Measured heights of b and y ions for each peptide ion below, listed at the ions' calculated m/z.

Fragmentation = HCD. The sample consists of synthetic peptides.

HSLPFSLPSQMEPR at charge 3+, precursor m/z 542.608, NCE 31
175.119 <54> = y1, 218.121 <11> = b4(2+), 225.098 <22> = b2, 272.172 <67> = y2, 335.171 <7> = b6(2+), 338.182 <42> = b3, 401.214 <11> = y3, 422.703 <38> = y7(2+), 532.255 <7> = y4, 582.303 <29> = b5,
596.295 <10> = y10(2+), 613.305 <1> = b11(2+), 660.313 <21> = y5, 669.336 <30> = b6, 747.345 <48> = y6, 782.420 <24> = b7, 844.398 <100> = y7, 1044.514 <3> = y9

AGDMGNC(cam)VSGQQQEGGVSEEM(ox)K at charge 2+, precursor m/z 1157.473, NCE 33
244.093 <56> = b3, 294.148 <44> = y2, 423.191 <27> = y3, 546.198 <27> = b6, 639.265 <100> = y5, 795.355 <24> = y7, 852.377 <53> = y8, 1422.617 <34> = y13, 1509.649 <60> = y14, 1608.717 <24> = y15

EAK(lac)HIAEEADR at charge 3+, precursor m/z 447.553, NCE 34
175.119 <100> = y1, 181.095 <2> = y3(2+), 201.087 <15> = b2, 290.146 <28> = y2, 310.138 <1> = y5(2+), 326.177 <1> = b5(2+), 361.183 <95> = y3, 361.695 <1> = b6(2+), 401.203 <7> = b3, 470.728 <14> = y8(2+),
490.226 <96> = y4, 526.256 <3> = b9(2+), 538.262 <12> = b4, 570.786 <6> = y9(2+), 606.304 <1> = y10(2+), 619.268 <82> = y5, 651.346 <4> = b5, 690.305 <78> = y6, 722.383 <3> = b6, 803.389 <32> = y7,
851.426 <1> = b7, 940.448 <7> = y8

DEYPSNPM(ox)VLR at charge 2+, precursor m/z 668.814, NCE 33
175.119 <13> = y1, 245.077 <78> = b2, 288.203 <7> = y2, 316.183 <5> = y5(2+), 373.205 <3> = y6(2+), 387.271 <4> = y3, 408.140 <4> = b3, 465.247 <42> = y8(2+), 546.779 <11> = y9(2+), 631.360 <46> = y5,
745.403 <18> = y6, 832.435 <30> = y7, 929.487 <100> = y8, 1092.551 <8> = y9

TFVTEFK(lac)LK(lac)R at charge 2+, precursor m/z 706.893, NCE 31
175.119 <100> = y1, 249.123 <78> = b2, 348.192 <14> = b3, 375.235 <26> = y2, 488.319 <9> = y3, 578.282 <4> = b5, 619.837 <4> = b9(2+), 688.435 <14> = y4, 725.350 <7> = b6, 835.504 <28> = y5,
964.546 <14> = y6, 1065.594 <34> = y7, 1164.662 <28> = y8

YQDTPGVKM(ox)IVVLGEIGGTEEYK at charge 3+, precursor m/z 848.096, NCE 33
147.113 <24> = y1, 310.176 <13> = y2, 439.219 <10> = y3, 568.261 <7> = y4, 726.330 <17> = y6, 783.352 <42> = y7, 896.436 <32> = y8, 1025.479 <7> = y9, 1082.500 <100> = y10, 1195.584 <71> = y11,
1294.652 <51> = y12, 1393.721 <14> = y13, 1506.805 <11> = y14